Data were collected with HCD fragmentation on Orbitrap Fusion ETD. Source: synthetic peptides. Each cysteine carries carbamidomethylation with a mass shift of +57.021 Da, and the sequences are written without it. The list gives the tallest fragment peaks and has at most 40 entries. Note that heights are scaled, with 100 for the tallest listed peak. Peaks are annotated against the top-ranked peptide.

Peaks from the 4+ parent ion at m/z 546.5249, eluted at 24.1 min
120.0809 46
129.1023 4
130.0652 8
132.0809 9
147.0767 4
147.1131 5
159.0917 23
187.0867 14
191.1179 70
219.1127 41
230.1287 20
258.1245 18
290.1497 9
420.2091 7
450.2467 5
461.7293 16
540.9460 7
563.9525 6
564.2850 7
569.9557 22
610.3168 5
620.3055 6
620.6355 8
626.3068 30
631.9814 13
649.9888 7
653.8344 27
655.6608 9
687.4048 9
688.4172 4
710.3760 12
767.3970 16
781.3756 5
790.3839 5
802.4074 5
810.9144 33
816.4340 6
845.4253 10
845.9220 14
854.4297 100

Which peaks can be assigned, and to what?
- 120.0809: imm. F
- 129.1023: y1-H2O
- 147.1131: y1
- 159.0917: imm. W
- 191.1179: a2
- 219.1127: b2
- 230.1287: internal-AW-CO
- 258.1245: internal-AW
- 290.1497: b3
- 420.2091: y4
- 540.9460: y14^3
- 569.9557: y15^3
- 610.3168: y10^2
- 631.9814: y16^3
- 653.8344: y11^2
- 655.6608: y17^3
- 710.3760: y12^2
- 767.3970: y13^2
- 802.4074: y14-NH3^2
- 810.9144: y14^2
- 845.4253: y15-H2O^2
- 845.9220: y15-NH3^2
- 854.4297: y15^2

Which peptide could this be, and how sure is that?
1. AFAWSSNLSQHQRIHSGEK	secure

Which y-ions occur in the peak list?
y1, y4, y10, y11, y12, y13, y14, y15, y16 and y17.

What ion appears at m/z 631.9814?
Assignment for m/z 631.9814: y16^3, i.e. the last 16 residues (WSSNLSQHQRIHSGEK), charge 3+.

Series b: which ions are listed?
b2 and b3.

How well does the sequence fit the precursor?
Calc. m/z 546.5240, error +1.7 ppm.